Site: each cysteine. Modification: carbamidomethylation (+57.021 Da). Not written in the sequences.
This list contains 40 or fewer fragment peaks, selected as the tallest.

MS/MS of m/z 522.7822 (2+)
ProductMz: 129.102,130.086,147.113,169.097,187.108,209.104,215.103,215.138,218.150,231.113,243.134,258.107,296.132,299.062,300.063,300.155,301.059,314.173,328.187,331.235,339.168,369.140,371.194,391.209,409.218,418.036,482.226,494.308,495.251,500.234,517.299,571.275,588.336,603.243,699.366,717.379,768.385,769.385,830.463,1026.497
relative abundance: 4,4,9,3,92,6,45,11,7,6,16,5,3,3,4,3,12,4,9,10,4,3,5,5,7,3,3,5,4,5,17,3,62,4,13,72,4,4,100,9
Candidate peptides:
  DVLEAGELAK [0.99]
Chemical formula: C45H77N11O17
Share of listed intensity explained: 83%
Bonds covered: 7 of 9
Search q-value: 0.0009
Measured neutral mass: 1043.550 Da
Annotated peaks: y1-H2O (129.10), y1-NH3 (130.09), y1 (147.11), a2 (187.11), b2 (215.10), int LE-CO (215.14), y2 (218.15), int LE (243.13), int EAG (258.11), int GEL (300.16), int LEA (314.17), b3 (328.19), y3 (331.24), int LEAG (371.19), y5 (517.30), y6 (588.34), y7-H2O (699.37), y7 (717.38), y8 (830.46)

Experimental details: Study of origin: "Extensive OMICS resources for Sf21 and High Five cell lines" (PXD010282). Species in the dataset: Spodoptera frugiperda and Trichoplusia ni. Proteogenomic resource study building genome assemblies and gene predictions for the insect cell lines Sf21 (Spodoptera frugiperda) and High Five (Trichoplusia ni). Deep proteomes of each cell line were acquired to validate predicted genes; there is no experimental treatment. Sample conditions: strain: High Five; material: cells; extract: tryptic peptides, high pH reversed-phase prefractionated; method: MaxQuant Andromeda peak list, HCD FTMS. The digest was prepared with trypsin. Fragment m/z values are singly charged equivalents where a charge could be assigned, and as recorded otherwise.